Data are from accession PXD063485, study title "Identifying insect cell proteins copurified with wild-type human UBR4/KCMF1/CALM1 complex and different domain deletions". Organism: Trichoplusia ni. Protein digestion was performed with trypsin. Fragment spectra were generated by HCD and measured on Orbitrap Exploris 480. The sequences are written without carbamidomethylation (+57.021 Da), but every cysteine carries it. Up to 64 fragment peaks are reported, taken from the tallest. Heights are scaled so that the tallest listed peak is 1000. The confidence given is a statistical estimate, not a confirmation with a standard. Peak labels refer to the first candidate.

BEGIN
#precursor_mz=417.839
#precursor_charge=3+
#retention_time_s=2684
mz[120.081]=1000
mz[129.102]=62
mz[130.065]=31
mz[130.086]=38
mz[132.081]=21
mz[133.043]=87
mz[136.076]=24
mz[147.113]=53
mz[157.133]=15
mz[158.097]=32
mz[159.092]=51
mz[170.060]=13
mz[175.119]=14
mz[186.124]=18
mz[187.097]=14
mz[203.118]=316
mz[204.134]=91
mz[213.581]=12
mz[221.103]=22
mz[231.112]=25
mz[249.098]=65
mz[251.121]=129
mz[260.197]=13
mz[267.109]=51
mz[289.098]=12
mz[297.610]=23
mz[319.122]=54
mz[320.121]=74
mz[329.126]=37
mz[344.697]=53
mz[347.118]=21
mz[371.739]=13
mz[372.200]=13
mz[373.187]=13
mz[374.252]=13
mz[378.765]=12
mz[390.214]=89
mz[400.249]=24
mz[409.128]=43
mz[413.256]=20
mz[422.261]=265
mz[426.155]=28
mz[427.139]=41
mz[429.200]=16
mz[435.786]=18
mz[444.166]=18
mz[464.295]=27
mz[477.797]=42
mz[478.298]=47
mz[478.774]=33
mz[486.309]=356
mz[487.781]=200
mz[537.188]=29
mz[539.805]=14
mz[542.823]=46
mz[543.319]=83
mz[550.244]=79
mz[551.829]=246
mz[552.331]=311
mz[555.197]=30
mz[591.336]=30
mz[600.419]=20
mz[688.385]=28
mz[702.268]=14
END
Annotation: imm. F at 120.081, y2+ at 204.134, y3+ at 390.214, imm. C(cam) at 133.043, y4+ at 550.244, b2-H2O+ at 249.098, y1-H2O+ at 129.102, y1+ at 147.113, b2+ at 267.109, imm. W at 159.092, b3-H2O+ at 409.128, b3+ at 427.139, y1-NH3+ at 130.086, b4+ at 555.197, b4-H2O+ at 537.188, HCQ internal at 426.155, y2-H2O+ at 186.124, b5+ at 702.268, y3-NH3++ at 187.097, y3-H2O+ at 372.200, y3-NH3+ at 373.187
Rank 1: EHCQFCWGK
Est. probability: 0.99
Monoisotopic mass: 1250.4961 Da | Explained intensity: 40% | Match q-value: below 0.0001 | Protein match: Conserved oligomeric Golgi complex subunit 1 (LOC113503349, A0A7E5WK17) | Protein positions: 639-647 | Precursor neutral mass: 1250.495 Da | Residues whose order the peaks leave open: E1-H2